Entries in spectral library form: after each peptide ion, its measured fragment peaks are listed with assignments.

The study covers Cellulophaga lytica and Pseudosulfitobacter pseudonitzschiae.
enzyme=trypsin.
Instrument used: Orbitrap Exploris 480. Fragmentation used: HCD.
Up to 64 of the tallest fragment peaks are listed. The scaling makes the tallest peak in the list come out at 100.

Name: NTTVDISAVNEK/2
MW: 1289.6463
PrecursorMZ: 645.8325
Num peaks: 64
104.053 32
110.072 7
129.102 26 y1-H2O+
130.087 8 y1-NH3+
143.082 7
147.113 15 y1+
171.076 7
173.129 5
188.103 16 a2+
201.069 10
201.123 16
209.104 7
215.140 11
216.098 24 b2+
218.150 7
219.080 16
229.119 9
243.134 21
247.075 80
281.125 6
299.135 15 b3-H2O+
316.152 6
332.200 10
358.162 13
360.159 33
373.172 5 y3-NH3+
387.169 5
390.199 13 y3+
398.205 9 b4-H2O+
402.219 7
457.732 11
460.288 23
461.209 5
466.739 13
472.246 5
483.204 5
489.196 22
523.280 44
544.237 5
560.303 6 y5+
575.317 24
580.794 28
586.281 5
618.270 10
628.262 7
629.328 5 y6-H2O+
637.316 9 precursor-NH3++
637.808 6
657.322 5
690.342 55
760.422 12 y7+
785.414 7
786.376 12
803.426 91
838.445 5
875.448 37 y8+
914.460 20
915.445 10
932.468 100
974.516 18 y9+
1045.554 29
1074.477 5
1075.560 21 y10+
1160.579 29
Probability: 99%

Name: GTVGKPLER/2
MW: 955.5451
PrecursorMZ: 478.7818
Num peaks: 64
101.071 3
102.055 3 immonium E
110.071 5
113.071 3
120.081 3
129.102 45
130.086 6
131.081 8 a2+
136.076 24
141.066 2 b2-H2O+
147.113 17
159.076 11 b2+
169.134 3
173.129 18 internal-TV-CO
175.119 16 y1+
186.124 26 internal-GK
191.118 5
200.140 2
201.123 9 internal-TV
212.140 5
216.098 5
217.137 2
218.150 3
219.113 16
228.135 3
233.093 2
240.134 13 b3-H2O+
242.188 3
244.166 4
251.103 4
257.654 2 y4++
260.197 15
279.099 3
285.194 5 internal-VGK
297.157 3 b4-H2O+
312.180 4
315.167 4 b4+
321.701 4 y5++
332.198 4
350.211 9 y6++
399.746 21 y7++
407.263 3
450.273 7 y8++
469.777 21 precursor-H2O++
497.267 5
498.242 6
500.286 3
514.299 100 y4+
552.772 3
553.276 3
608.792 3
613.266 5
616.807 5
628.348 2
642.396 11 y5+
699.416 79 y6+
714.321 3
757.420 12
798.484 19 y7+
799.499 5
818.465 2
828.363 3
842.445 3
929.412 3
Probability: 99%

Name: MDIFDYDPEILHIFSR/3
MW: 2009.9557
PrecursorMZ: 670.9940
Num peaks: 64
104.053 20 immonium M
120.081 18 immonium F
129.102 4
136.076 16 immonium Y
174.058 4
175.119 5 y1+
199.108 4 internal-PE-CO
201.068 8
201.123 12 internal-DI-CO
207.112 6 internal-FS-CO
219.080 13 a2+
227.102 11 internal-PE
229.118 8 internal-DI
233.165 9 internal-IF-CO
235.108 9 internal-FS
247.075 66 b2+
251.103 11 internal-DY-CO
261.160 5 internal-IF
262.152 4 y2+
263.103 16 internal-FD
279.097 10 internal-DY
330.185 3 y5++
332.165 4 a3+
340.187 10 internal-PEI
342.131 6 internal-DPE
360.159 20 b3+
376.188 10 internal-DIF
394.124 9 internal-DYD
409.220 17 y3+
426.169 4 internal-FDY
443.268 7 y7++
453.269 4 internal-PEIL
455.215 4 internal-DPEI
507.791 3 y8++
522.304 16 y4+
538.307 4
541.195 12 internal-FDYD
556.204 3
556.317 100 y9++
556.430 3
590.332 3 internal-PEILH
613.831 17 y10++
620.223 3
655.385 11
659.362 39 y5+
695.362 15 y11++
703.414 3 internal-PEILHI
733.311 3
747.442 3
752.877 16 y12++
753.867 3
772.447 39 y6+
774.431 5
826.409 20 y13++
842.916 4
868.512 3 y7-NH3+
880.366 3
885.535 17 y7+
940.964 3
1014.566 9 y8+
1111.626 68 y9+
1226.654 12 y10+
1389.721 4 y11+
1505.757 5
Probability: 99%

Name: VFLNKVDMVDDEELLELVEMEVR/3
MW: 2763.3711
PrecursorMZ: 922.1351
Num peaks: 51
102.055 10 immonium E
120.081 17 immonium F
175.120 25 y1+
199.181 15
215.138 11 internal-EL-CO
219.149 19 a2+
243.136 15 internal-EL
247.144 18 b2+
274.189 24 y2+
322.717 9
324.116 10
403.233 20 y3+
445.206 11
459.016 10
489.149 19 internal-DDEE
496.569 9
534.270 45 y4+
544.284 10
628.249 9
638.816 13 b11++
653.324 10
663.310 90 y5+
701.434 13 b6+
703.333 12 b12++
703.849 10
762.380 100 y6+
767.859 30 b13++
775.349 12
816.455 18 b7+
824.401 14 b14++
825.400 15
829.426 9
875.467 81 y7+
880.955 11
911.201 14
913.488 12
945.458 11 b16++
947.503 18 b8+
1004.509 94 y8+
1046.569 25 b9+
1047.556 14
1090.550 24
1103.079 11
1103.560 14
1114.623 13
1117.591 62 y9+
1230.679 18 y10+
1276.628 11 b11+
1447.711 11
1534.700 18 b13+
2211.978 11
Probability: 99%